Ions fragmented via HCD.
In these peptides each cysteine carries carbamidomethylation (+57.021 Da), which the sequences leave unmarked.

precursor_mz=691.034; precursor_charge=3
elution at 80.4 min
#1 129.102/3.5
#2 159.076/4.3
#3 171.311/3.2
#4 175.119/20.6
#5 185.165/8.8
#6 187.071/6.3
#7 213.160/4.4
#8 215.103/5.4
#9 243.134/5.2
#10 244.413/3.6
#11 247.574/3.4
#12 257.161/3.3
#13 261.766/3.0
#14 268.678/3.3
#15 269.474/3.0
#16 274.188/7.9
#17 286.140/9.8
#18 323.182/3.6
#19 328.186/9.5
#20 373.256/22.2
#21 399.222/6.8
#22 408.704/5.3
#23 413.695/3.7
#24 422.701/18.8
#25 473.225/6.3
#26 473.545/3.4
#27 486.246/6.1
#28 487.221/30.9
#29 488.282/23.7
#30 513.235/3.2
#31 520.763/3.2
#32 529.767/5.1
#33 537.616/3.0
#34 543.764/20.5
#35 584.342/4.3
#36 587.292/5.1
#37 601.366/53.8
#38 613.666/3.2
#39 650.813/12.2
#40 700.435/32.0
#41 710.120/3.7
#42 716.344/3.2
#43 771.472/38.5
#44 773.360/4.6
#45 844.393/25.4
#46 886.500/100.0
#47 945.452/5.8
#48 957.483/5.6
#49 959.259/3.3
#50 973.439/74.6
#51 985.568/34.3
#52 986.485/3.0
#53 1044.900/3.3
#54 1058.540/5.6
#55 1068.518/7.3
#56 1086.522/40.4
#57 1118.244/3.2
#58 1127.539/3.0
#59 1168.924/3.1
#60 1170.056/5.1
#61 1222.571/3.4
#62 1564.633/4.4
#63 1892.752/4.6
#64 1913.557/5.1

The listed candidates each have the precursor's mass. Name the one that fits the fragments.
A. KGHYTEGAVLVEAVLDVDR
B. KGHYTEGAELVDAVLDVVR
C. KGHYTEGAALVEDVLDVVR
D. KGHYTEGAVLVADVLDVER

KGHYTEGAELVDAVLDVVR (B). Ion matches (b and y): 8 for A, 20 for B, 13 for C and 8 for D.

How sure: 0.99
Peak annotations: {"y1": 175.119, "y2": 274.188, "y3": 373.256, "y4": 488.282, "y5": 601.366, "y6": 700.435, "y7": 771.472, "y8": 886.500, "y9": 985.568, "b3": 323.182, "b4": 486.246, "b5": 587.292, "b7": 773.360, "b8": 844.393, "b8^2+": 422.701, "b9": 973.439, "b9^2+": 487.221, "b10": 1086.522, "b10^2+": 543.764, "b12^2+": 650.813, "y2-NH3": 257.161, "y5-NH3": 584.342, "b8-H2O^2+": 413.695, "b10-H2O": 1068.518, "internal EG-CO": 159.076, "internal LV-CO": 185.165, "internal EG": 187.071, "internal LV": 213.160, "internal VD": 215.103, "internal EL": 243.134, "internal VDA": 286.140, "internal LVD": 328.186, "internal LVDA": 399.222}